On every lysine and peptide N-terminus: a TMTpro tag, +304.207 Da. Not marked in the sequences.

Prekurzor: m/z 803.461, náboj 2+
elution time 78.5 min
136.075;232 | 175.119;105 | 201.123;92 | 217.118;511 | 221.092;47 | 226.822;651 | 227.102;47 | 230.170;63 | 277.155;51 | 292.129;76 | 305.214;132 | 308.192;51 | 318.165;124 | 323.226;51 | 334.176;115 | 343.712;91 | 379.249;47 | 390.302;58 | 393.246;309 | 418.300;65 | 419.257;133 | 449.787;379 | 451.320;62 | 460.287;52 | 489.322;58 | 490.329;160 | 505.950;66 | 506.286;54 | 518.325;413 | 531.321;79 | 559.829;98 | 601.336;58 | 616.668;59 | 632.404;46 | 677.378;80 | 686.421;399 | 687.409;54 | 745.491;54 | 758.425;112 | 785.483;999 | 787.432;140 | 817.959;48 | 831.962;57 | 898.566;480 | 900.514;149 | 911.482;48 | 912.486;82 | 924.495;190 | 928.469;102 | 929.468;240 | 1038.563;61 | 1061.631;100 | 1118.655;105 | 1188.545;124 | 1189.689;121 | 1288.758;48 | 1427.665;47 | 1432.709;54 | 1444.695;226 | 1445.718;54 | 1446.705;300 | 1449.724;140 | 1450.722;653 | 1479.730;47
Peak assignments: 217.118 (y2); 318.165 (y3); 419.257 (b1); 518.325 (b2); 686.421 (b4); 785.483 (b5); 898.566 (b6); 1061.631 (b7); 1118.655 (b8); 1189.689 (b9); 1288.758 (b10); 490.329 (a2); 292.129 (int(YGA)); 334.176 (int(IYG)); 601.336 (int(PAVIYG)); 136.075 (immonium Y); 305.214 (intact tag)
Likeliest peptide: NVPAVIYGAVTPT
Probability: 99%
Modifications: only the fixed ones
Theoretical neutral mass: 1604.9098 Da
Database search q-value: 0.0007
Species: Bdellovibrio bacteriovorus
Termini: one end was not made by the enzyme

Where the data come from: Digest: trypsin. The mass spectrometer used for acquisition was Orbitrap Fusion Lumos.